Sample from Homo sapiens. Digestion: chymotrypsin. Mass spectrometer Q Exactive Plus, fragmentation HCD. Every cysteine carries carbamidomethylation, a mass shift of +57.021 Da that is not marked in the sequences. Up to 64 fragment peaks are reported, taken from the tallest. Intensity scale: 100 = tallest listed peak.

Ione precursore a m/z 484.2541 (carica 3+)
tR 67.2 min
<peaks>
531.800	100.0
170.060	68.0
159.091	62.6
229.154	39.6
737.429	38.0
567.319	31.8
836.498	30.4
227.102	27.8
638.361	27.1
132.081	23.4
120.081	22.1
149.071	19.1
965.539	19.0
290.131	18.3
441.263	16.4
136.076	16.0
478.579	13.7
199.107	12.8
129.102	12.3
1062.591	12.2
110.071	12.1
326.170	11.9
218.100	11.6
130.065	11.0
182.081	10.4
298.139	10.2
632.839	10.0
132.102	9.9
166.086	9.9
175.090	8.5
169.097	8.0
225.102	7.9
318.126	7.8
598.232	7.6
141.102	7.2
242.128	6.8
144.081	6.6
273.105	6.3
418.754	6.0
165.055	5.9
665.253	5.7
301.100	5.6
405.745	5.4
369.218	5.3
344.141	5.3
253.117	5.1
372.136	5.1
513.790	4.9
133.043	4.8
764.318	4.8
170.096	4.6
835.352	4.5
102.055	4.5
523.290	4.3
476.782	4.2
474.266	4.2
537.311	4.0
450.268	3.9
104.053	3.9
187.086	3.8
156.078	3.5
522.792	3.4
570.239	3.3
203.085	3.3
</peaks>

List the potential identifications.
WMAPEVVTRKAY
Match confidence: 0.99

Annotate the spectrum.
102.06 immonium E; 104.05 immonium M; 136.08 immonium Y; 141.10 internal AP-CO; 159.09 immonium W; 169.10 internal AP; 175.09 internal MA-CO; 182.08 y1; 199.11 internal PE-CO; 203.09 internal MA; 227.10 internal PE; 253.12 y2; 290.13 a2; 298.14 internal APE; 318.13 b2; 326.17 internal PEV; 369.22 y6^2; 418.75 y7^2; 474.27 y8-H2O^2; 478.58 prec-NH3^3; 522.79 y9-H2O^2; 523.29 y9-NH3^2; 531.80 y9^2; 537.31 y4; 567.32 y10^2; 632.84 y11^2; 638.36 y5; 737.43 y6; 836.50 y7; 965.54 y8; 1062.59 y9

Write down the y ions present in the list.
y1, y2, y4, y5, y6, y7, y8, y9, y10 and y11.

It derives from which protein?
Serine/threonine-protein kinase PAK 1 (PAK1, Q13153), residues 430 to 441; number of other genes with the same peptide: 2.

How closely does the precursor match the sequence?
The calculated m/z comes out at 484.2552, for an error of -2.3 ppm.